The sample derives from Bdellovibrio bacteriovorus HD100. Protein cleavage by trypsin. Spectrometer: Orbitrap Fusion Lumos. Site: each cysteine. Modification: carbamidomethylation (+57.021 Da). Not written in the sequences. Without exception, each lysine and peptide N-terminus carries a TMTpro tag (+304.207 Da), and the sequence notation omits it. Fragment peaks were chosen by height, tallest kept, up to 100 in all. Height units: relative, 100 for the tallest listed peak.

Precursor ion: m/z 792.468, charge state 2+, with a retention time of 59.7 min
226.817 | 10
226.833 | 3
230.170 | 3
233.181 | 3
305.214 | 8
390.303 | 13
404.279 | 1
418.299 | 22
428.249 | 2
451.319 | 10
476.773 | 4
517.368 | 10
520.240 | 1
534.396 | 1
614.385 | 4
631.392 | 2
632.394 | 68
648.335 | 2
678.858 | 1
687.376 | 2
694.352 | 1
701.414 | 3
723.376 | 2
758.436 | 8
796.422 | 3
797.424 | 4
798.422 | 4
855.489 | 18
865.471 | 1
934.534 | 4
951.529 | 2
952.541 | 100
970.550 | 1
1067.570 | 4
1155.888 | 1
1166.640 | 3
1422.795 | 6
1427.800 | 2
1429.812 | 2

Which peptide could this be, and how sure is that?
IVDPPGSYK
Reliability: very strong
Alternative assignments: nothing close

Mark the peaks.
305.21 [cleaved tag], 390.30 [a1], 418.30 [b1], 428.25 [y5(2+)], 451.32 [y1], 476.77 [y6(2+)], 517.37 [b2], 614.39 [y2], 632.39 [b3], 701.41 [y3], 758.44 [y4], 855.49 [y5], 934.53 [y6-18], 952.54 [y6], 970.55 [b7], 1067.57 [y7], 1166.64 [y8]

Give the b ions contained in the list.
b1, b2, b3 and b7.

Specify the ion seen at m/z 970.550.
The ion b7 gives the peak at m/z 970.550; it corresponds to the first 7 residues (IVDPPGS), charge 1+.

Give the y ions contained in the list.
y1, y2, y3, y4, y5, y6, y7 and y8.

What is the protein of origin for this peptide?
Cystathionine beta-synthase (Bd3796, Q6MGX3), residues 221 to 229.